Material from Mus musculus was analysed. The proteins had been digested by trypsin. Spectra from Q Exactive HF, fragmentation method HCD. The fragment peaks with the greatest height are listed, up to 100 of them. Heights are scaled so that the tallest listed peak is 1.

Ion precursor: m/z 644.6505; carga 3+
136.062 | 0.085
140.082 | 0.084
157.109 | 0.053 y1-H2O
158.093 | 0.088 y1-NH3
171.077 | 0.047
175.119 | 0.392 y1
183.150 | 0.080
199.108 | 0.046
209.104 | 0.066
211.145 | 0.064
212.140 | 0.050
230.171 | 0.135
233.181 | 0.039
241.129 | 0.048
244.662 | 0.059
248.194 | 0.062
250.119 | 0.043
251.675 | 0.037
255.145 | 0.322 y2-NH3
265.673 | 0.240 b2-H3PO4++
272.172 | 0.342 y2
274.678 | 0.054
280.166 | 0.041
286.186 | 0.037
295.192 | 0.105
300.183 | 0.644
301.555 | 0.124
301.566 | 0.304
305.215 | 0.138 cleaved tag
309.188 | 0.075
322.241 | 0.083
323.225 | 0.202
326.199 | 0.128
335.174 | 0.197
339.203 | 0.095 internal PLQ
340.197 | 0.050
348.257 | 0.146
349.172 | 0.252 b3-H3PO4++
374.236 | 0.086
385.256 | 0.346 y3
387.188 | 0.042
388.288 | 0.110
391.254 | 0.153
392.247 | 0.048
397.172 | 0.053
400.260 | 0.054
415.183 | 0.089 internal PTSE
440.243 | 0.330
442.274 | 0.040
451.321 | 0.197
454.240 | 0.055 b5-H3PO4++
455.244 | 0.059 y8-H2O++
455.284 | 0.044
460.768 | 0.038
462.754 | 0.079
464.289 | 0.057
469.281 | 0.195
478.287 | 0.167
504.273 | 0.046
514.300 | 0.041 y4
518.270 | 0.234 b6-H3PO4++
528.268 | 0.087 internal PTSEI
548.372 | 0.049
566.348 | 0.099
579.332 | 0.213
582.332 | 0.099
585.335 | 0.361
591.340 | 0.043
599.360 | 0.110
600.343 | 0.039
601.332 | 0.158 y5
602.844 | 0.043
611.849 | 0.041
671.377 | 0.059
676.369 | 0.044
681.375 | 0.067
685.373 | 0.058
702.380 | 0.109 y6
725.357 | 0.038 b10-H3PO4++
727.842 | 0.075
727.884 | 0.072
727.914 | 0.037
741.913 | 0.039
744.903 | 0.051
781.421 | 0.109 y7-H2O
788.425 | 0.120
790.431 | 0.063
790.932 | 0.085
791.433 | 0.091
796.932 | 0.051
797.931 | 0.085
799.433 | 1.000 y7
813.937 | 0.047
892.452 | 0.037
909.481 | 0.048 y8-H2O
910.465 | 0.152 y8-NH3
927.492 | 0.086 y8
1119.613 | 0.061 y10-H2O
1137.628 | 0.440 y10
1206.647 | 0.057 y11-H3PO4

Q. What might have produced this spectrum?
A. (+304.21)-S(+79.97)RS(+79.97)PLQPTSEIPR
Est. probability: 99%
Other possibilities: n/a

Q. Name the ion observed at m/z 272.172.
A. At m/z 272.172 the ion is y2, which denotes the last 2 residues (PR), charge 1+.

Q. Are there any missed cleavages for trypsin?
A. Missed after R2; count 1.

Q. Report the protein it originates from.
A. E3 ubiquitin-protein ligase RLIM (Rlim, Q9WTV7), residues 227 to 239.